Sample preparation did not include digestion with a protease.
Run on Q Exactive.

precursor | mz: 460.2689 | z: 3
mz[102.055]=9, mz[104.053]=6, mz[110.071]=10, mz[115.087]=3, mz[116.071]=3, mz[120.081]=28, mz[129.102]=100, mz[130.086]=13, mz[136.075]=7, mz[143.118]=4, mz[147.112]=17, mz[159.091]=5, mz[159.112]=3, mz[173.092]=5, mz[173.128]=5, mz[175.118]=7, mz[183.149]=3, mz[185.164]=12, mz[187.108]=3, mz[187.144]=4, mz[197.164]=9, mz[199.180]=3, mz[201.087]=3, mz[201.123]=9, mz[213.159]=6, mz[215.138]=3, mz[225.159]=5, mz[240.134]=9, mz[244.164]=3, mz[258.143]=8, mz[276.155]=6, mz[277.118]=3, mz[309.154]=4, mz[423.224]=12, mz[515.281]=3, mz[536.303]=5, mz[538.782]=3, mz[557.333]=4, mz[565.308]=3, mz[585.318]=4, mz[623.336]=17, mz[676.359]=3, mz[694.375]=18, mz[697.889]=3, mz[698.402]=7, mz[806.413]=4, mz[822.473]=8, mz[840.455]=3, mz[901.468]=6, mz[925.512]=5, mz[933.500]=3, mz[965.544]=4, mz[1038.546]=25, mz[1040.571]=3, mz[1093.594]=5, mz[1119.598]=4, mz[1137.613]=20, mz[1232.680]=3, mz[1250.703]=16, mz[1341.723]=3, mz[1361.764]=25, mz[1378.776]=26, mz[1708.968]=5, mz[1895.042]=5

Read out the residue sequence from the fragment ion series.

With a charge of 3+, the precursor at m/z 460.2689 amounts to 1377.785 Da as a neutral molecule.

Beginning at water plus a proton (19.018), read the y ions from the C-terminus:
y1 147.112: +128.094 = K
y2 276.155: +129.043 = E
y3 423.224: +147.069 = F
y4 536.303: +113.079 = L/I
y5 623.336: +87.033 = S
y6 694.375: +71.039 = A
y7 822.473: +128.098 = K
y9 1038.546: +216.073 = a gap that fits D + T, or E + S (order open)
y10 1137.613: +99.067 = V
y11 1250.703: +113.090 = L/I
MH+ exceeds the last y ion by 128.09, corresponding to K

Reading the b ions from the N-terminus, with a proton (1.007) as the start:
b(n) 557.333: +556.326 = a gap, left open
b(n) 1232.680: +675.347 = a gap, left open
Gap between the last b ion and the whole peptide (MH+, less water): 128.10 = K

Together the steps give KLV{216.073}KASLFEK, with each open stretch written as its mass. Each L may be isoleucine.

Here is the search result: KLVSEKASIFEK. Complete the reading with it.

- SE: calculated 216.075, observed 216.073
Total: 1377.787 Da calculated, 1377.785 Da from the precursor.

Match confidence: 99%
Fragment matches: 147.112 = y1 +K; 276.155 = y2 +E; 423.224 = y3 +F; 536.303 = y4 +I; 623.336 = y5 +S; 694.375 = y6 +A; 822.473 = y7 +K; 1038.546 = y9 +SE; 1137.613 = y10 +V; 1250.703 = y11 +L; 557.333 = b5; 1232.680 = b11; 129.102 = y1-H2O; 130.086 = y1-NH3; 258.143 = y2-H2O; 676.359 = y6-H2O; 933.500 = y8-H2O; 1119.598 = y10-H2O; 225.159 = b2-NH3; 102.055 = immonium E; 120.081 = immonium F